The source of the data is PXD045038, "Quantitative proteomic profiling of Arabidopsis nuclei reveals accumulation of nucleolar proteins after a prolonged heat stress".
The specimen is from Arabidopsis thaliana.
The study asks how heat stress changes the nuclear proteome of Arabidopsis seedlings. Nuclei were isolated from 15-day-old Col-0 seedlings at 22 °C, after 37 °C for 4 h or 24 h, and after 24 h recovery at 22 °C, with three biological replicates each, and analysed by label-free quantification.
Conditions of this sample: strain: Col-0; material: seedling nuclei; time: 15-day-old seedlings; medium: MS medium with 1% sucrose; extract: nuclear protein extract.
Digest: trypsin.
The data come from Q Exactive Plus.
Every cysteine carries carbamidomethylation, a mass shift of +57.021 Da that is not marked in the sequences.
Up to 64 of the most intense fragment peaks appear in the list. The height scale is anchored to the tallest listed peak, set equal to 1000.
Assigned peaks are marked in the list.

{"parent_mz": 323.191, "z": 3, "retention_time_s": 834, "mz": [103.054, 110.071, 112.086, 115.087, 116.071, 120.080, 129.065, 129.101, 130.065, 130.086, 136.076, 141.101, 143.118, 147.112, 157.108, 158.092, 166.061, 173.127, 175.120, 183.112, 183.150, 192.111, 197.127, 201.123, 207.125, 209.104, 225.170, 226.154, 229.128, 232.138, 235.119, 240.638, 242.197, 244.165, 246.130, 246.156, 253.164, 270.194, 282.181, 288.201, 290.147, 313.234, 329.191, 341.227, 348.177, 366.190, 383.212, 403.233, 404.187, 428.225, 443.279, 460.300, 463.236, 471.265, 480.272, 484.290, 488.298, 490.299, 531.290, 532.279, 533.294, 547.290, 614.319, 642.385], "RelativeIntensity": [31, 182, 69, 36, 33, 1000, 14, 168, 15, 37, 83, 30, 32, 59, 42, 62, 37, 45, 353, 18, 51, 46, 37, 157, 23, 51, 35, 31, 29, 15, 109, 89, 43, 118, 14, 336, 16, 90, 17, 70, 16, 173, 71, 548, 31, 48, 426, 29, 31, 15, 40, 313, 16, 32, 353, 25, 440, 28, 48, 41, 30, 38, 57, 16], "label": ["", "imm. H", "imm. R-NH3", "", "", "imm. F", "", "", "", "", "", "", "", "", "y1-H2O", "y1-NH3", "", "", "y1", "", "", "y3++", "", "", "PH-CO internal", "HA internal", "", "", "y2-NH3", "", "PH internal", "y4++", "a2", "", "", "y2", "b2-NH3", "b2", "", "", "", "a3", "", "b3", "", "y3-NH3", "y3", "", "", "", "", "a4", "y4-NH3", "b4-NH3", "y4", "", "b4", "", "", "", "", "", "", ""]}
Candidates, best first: {"RIAFPHAR": "almost certain"}
Modifications: none
Monoisotopic mass: 966.5512 Da
Matched intensity: 74%
Backbone bonds with an ion: 6 of 7
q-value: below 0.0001
Precursor neutral mass: 966.551 Da